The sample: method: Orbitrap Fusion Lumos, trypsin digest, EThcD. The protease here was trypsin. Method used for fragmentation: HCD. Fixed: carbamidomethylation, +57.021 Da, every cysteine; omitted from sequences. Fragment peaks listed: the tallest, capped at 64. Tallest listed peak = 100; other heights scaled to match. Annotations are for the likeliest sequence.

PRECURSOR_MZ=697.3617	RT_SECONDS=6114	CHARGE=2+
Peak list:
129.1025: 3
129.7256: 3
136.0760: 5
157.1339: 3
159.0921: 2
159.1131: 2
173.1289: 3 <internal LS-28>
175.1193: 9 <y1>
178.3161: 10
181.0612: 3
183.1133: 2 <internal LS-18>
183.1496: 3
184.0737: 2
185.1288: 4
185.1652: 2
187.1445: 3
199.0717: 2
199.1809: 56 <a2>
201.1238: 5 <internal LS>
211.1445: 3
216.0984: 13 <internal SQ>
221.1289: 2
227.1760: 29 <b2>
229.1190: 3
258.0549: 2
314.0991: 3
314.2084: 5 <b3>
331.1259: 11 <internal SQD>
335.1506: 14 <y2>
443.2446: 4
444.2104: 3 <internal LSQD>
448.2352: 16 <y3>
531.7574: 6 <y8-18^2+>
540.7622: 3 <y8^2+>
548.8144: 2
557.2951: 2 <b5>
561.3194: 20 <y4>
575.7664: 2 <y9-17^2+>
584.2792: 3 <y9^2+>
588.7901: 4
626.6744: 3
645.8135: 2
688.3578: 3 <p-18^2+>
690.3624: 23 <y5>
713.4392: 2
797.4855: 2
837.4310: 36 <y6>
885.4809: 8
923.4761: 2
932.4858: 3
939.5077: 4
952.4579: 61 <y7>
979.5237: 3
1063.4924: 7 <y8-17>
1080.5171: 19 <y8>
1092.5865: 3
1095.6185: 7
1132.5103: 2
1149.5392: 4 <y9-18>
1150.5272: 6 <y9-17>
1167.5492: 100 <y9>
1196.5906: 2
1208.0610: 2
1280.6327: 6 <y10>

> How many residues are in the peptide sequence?
11 residues long.

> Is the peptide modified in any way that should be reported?
The answer is no.

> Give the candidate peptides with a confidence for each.
LLSQDFELLCR - 0.99

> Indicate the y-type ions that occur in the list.
y1, y2, y3, y4, y5, y6, y7, y8, y9 and y10.

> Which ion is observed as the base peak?
Identity of m/z 1167.5492: y9 - the last 9 residues (SQDFELLCR), charge 1+.

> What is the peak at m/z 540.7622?
The peak at m/z 540.7622 belongs to y8^2+, i.e. the last 8 residues (QDFELLCR), charge 2+.

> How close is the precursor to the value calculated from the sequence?
By calculation the m/z is 697.3608, which means an error of +1.2 ppm.